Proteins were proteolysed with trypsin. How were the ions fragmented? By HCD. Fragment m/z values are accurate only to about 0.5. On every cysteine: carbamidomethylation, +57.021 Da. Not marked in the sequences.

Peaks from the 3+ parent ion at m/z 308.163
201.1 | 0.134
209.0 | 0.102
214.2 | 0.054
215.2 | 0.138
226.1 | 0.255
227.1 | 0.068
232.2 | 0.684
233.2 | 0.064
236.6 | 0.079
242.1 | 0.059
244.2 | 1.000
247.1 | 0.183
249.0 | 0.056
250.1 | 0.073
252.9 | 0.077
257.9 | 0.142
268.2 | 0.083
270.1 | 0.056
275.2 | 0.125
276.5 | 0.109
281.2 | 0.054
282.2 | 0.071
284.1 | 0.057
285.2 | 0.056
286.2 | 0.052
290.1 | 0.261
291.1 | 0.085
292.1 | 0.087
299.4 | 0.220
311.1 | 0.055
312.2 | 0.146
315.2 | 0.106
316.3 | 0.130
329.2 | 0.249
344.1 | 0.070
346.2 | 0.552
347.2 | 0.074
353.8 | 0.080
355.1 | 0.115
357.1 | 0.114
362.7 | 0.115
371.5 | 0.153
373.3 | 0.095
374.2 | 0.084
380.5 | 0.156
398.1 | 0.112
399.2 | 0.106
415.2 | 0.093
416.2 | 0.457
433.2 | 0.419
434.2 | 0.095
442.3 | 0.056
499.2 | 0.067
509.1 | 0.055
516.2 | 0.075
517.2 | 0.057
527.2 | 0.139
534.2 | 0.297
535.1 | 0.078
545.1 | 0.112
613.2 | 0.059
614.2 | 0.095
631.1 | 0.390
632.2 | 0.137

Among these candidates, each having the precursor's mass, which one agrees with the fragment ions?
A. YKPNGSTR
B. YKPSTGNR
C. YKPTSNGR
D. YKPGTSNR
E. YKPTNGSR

Choice C, YKPTSNGR. Per candidate, the matched b and y ions number 7 for A, 7 for B, 9 for C, 6 for D and 7 for E.

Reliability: 99%
Annotation: {"232.2": "y(2)", "292.1": "b(2)", "316.3": "y(6)++", "329.2": "y(3)-NH3", "346.2": "y(3)", "433.2": "y(4)", "434.2": "y(4) isotope", "516.2": "y(5)-H2O", "534.2": "y(5)", "535.1": "y(5) isotope", "631.1": "y(6)", "632.2": "y(6) isotope"}